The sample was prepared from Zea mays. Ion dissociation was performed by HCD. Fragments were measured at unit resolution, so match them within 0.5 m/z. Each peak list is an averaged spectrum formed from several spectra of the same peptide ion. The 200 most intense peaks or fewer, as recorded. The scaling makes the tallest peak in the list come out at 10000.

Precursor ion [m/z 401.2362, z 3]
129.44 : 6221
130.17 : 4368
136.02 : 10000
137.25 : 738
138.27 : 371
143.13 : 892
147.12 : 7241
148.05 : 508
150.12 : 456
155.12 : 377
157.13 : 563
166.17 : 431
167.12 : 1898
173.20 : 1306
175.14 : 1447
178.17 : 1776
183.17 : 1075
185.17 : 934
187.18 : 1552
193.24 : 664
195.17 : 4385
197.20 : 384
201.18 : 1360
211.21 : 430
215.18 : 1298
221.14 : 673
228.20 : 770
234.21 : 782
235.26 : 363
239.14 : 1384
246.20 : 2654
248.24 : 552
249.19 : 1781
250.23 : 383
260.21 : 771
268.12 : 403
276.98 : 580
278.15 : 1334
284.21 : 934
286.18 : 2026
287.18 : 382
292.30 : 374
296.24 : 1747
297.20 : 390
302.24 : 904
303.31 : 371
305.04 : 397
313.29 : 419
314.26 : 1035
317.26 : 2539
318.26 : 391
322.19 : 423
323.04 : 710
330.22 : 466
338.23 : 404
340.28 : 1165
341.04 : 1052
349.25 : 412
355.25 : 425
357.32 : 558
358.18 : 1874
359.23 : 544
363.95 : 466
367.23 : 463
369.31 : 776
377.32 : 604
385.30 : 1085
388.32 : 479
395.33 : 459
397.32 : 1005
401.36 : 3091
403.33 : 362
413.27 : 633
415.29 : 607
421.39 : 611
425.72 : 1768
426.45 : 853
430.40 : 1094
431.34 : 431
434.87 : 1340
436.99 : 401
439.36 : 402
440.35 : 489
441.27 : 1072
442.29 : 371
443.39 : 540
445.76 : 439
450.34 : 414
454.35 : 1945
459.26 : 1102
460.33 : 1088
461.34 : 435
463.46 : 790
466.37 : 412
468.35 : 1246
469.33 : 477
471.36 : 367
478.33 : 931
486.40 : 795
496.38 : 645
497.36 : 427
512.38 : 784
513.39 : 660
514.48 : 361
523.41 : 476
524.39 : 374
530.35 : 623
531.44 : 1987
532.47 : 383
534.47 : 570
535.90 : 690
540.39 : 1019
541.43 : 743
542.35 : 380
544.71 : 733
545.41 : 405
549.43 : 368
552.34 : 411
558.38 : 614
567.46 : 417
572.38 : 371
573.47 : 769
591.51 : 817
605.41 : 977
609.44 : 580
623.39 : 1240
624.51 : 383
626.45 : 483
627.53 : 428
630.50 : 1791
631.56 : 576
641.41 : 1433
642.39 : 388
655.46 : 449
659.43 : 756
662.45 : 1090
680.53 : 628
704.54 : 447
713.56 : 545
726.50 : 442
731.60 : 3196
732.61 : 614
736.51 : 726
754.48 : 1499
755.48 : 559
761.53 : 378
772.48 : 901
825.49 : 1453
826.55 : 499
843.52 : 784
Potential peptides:
1. LYGHTVTIAVK, probability 99%
Mods: none
Molecular formula: C56H92N14O15
Share of listed intensity explained: 28%
Bond coverage: 7 of 10
Residues the ladder does not order: L1-H4
Peak annotations:
immonium Y 136.02
y1+ 147.12
y1-NH3+ 130.17
y7+ 731.60
y2+ 246.20
y3+ 317.26
y5+ 531.44
y6+ 630.50
a2+ 249.19
b7-H2O+ 754.48
y4+ 430.40
b7+ 772.48
y7+ 13C 732.61
y6+ 13C 631.56
b7-H2O+ 13C 755.48
y4+ 13C 431.34
y5+ 13C 532.47
b5+ 572.38
b4+ 471.36